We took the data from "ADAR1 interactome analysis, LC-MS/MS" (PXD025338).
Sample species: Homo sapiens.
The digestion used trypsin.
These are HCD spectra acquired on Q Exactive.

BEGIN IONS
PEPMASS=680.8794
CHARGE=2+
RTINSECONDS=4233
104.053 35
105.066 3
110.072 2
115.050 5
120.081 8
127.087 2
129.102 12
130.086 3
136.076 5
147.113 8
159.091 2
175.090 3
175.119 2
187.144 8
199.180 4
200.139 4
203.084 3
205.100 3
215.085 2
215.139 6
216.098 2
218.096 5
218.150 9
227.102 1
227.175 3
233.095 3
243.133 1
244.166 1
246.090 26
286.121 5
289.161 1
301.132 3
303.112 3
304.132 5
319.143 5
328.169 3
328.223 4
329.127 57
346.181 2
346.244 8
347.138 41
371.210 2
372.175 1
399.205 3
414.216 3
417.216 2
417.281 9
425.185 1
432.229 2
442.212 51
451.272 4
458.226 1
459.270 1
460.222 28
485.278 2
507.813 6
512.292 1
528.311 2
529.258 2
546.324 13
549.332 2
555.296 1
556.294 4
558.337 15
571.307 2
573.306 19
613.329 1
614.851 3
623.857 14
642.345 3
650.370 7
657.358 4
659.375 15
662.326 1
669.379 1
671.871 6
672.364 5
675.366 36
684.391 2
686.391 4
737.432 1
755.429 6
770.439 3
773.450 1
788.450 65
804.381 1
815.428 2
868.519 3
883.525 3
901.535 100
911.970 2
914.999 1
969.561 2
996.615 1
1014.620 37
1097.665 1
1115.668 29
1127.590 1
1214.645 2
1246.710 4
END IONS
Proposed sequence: (+43.01)-AMTILLEEAKAK (prob. 0.90)
Mods: carbamylation on the N-terminus
Elemental formula: C59H105N15O19S
Calculated monoisotopic mass: 1359.7432 Da
Share of listed intensity explained: 85%
Bond coverage: 11 of 11
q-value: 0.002
Source protein: Double-stranded RNA-specific adenosine deaminase (ADAR, P55265)
Location: 565-576
Observed mass: 1359.744 Da
What each peak is: 104.053 -> M immonium; 115.050 -> b1; 129.102 -> y1-H2O; 130.086 -> y1-NH3; 147.113 -> y1; 187.144 -> TI-CO internal; 199.180 -> IL-CO internal; 200.139 -> y2-H2O; 205.100 -> MT-CO internal; 215.085 -> MT-H2O internal; 215.139 -> TI internal; 218.096 -> a2; 218.150 -> y2; 227.175 -> IL internal; 233.095 -> MT internal; 243.133 -> LE internal; 246.090 -> b2; 319.143 -> a3; 328.169 -> MTI-H2O internal; 328.223 -> TIL internal; 329.127 -> b3-H2O; 346.181 -> MTI internal; 346.244 -> y3; 347.138 -> b3; 372.175 -> LEE internal; 417.281 -> y4; 432.229 -> a4; 442.212 -> b4-H2O; 451.272 -> y8 2+; 458.226 -> EEAK internal; 460.222 -> b4; 507.813 -> y9 2+; 528.311 -> y5-H2O; 546.324 -> y5; 549.332 -> y10-H2O 2+; 555.296 -> b5-H2O; 558.337 -> y10 2+; 573.306 -> b5; 614.851 -> y11-H2O 2+; 623.857 -> y11 2+; 657.358 -> y6-H2O; 671.871 -> p-H2O 2+; 672.364 -> p-NH3 2+; 675.366 -> y6; 686.391 -> b6; 770.439 -> y7-H2O; 788.450 -> y7; 815.428 -> b7; 883.525 -> y8-H2O; 901.535 -> y8; 996.615 -> y9-H2O; 1014.620 -> y9; 1097.665 -> y10-H2O; 1115.668 -> y10; 1214.645 -> b11; 1246.710 -> y11